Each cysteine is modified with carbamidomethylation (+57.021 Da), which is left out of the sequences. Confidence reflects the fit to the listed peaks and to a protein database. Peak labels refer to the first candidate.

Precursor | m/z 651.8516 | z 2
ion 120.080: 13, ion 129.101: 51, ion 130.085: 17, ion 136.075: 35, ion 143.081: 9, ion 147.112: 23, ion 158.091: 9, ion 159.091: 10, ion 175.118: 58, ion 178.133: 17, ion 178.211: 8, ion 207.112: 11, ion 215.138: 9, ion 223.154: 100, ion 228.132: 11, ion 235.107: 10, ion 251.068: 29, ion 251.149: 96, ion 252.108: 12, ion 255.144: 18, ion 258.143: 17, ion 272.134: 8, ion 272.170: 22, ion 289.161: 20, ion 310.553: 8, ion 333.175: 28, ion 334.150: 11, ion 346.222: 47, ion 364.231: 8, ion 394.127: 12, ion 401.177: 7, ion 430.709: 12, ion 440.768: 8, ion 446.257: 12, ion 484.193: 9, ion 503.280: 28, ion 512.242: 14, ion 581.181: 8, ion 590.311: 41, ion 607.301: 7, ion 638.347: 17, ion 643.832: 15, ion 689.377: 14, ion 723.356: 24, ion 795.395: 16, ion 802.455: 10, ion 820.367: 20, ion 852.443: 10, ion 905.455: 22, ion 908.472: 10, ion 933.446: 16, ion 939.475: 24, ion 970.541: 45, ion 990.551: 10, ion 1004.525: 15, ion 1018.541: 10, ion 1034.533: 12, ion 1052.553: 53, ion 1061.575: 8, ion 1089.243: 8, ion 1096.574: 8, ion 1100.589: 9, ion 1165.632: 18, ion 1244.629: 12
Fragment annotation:
- y(1)+ +K, 147.112
- y(3)+ +GE, 333.175
- y(4)+ +I, 446.257
- y(5)+ +G, 503.280
- y(6)+ +S, 590.311
- y(7)+ +V, 689.377
- y(8)+ +Y, 852.443
- y(9)+ +S, 939.475
- y(10)+ +L, 1052.553
- y(11)+ +L, 1165.632
- b(2)+ +HL, 251.149
- b(3)+ +L, 364.231
- b(9)+, 970.541
- y(1)-H2O+, 129.101
- y(1)-NH3+, 130.085
- y(2)-H2O+, 258.143
- y(10)-H2O+, 1034.533
- b(3)-H2O+, 346.222
- a(2)+, 223.154
- int. GIG, 228.132
- imm Y, 136.075
Top hit: HLLSYVSGIGEK
Confidence: 0.99
Modified residues: none
Elemental formula: C59H95N15O18
Theoretical neutral mass: 1301.6980 Da
Bond coverage: 10 of 11
Source protein: RNA binding S1 domain protein (Fjoh_1021, A5FL63)

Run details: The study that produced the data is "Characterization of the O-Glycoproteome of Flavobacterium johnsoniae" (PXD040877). Sampled organism(s): Flavobacterium johnsoniae UW101. Recorded for this sample: strain: UW101; material: soluble fraction; extract: SDS-PAGE gel bands, trypsin digest. enzyme=trypsin. Instrument of acquisition: Orbitrap Fusion Lumos.